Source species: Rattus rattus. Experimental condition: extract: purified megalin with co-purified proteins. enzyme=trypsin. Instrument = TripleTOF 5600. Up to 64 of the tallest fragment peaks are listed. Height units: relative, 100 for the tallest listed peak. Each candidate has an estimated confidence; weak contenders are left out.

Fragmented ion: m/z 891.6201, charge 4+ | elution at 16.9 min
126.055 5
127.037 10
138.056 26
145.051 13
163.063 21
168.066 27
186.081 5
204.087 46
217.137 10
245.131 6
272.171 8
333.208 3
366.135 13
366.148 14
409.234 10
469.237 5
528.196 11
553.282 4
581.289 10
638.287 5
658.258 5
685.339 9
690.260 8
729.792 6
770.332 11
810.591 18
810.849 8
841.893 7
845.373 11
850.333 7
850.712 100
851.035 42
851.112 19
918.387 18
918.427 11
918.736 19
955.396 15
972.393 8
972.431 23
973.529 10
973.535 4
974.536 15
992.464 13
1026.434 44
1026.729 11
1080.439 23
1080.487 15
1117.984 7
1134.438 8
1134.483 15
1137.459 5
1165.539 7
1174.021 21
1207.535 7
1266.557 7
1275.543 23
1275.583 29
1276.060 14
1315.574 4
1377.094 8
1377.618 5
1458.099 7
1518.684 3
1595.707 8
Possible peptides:
- MIAQHC[Carbamidomethyl]VDAN[Glycan:HexNAc2Hex5]NTFC[Carbamidomethyl]FEHPR (prob. 90%)
Calculated mass: 3562.4321 Da
Precursor mass error: +5.4 ppm
Share of listed intensity explained: 56%
Backbone bonds with an ion: 9 of 18
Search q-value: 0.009
From protein: Low-density lipoprotein receptor-related protein 2 (Lrp2, P98158)
Residues: 3308-3326
Measured neutral mass: 3562.451 Da
Order not shown by the fragments: M1-I2, A3-H5, C6-D8, N11-F13, F15-E16, P18-R19
Fragment assignments: y2 272.171; y3 409.234; y5 685.339; y6 845.373; y9 1207.535; b2 245.131; b5 581.289; b8 955.396; b9 1026.434; a2 217.137; ox HexNAc fragment 138.056; ox HexNAc-2H2O 168.066; ox HexNAc 204.087; ox HexHexNAc 366.135; ox Hex2HexNAc 528.196; Y1++++ 638.287; Y5++++ 810.591; Y1+++ 850.712; Y2+++ 918.387; Y3+++ 972.431; Y5+++ 1080.439; Y0++ 1174.021; Y1++ 1275.543; Y2++ 1377.094; Y3++ 1458.099; Y5++++ M+1 810.849